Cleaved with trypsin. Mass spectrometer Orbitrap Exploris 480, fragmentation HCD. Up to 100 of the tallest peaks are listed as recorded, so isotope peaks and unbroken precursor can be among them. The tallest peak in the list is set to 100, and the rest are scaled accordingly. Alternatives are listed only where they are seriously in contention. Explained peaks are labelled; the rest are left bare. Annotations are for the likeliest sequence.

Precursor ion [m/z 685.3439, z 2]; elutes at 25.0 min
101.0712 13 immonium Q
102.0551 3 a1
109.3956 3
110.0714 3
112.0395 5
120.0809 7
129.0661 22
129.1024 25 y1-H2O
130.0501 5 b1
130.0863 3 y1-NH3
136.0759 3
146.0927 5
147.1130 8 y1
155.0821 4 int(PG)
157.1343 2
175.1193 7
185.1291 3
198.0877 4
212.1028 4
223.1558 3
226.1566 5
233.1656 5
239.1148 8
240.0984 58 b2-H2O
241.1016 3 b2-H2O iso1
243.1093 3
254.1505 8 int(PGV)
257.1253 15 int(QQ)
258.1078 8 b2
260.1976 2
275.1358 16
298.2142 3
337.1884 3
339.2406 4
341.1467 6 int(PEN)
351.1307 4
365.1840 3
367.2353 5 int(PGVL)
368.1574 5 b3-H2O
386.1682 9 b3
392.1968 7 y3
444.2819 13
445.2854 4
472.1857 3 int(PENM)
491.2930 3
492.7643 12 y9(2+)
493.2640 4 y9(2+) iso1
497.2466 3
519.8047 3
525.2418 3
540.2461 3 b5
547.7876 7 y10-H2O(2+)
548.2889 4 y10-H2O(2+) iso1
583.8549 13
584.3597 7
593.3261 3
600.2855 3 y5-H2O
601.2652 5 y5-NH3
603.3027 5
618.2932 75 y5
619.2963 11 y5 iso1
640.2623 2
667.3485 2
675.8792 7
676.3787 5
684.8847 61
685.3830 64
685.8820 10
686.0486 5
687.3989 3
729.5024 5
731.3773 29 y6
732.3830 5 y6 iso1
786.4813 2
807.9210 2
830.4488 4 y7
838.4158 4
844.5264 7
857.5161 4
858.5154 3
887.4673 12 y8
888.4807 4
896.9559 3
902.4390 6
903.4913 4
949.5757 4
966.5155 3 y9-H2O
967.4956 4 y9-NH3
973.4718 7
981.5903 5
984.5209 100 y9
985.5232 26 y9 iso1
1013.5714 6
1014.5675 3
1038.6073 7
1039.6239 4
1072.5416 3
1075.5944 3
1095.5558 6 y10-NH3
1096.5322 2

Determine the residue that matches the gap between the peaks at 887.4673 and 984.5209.
Measured gap 97.0536 versus residue mass 97.0528: a match to proline (P).

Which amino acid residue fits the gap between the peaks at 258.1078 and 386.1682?
Peak-to-peak difference 128.0604; matches glutamine (Q), residue mass 128.0586.

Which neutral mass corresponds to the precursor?
First m/z − 1.00728, then × 2: 1368.673 Da.

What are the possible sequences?
(ac)-SQQPGVLPENMK (prob. 99%)

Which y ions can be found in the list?
y1, y3, y5, y6, y7, y8 and y9.

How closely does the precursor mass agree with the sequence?
Referenced to the computed m/z of 685.3427, the error is +1.8 ppm.

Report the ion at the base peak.
That's y9 at m/z 984.5209, in other words the last 9 residues (PGVLPENMK), charge 1+.

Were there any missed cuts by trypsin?
Count: 0.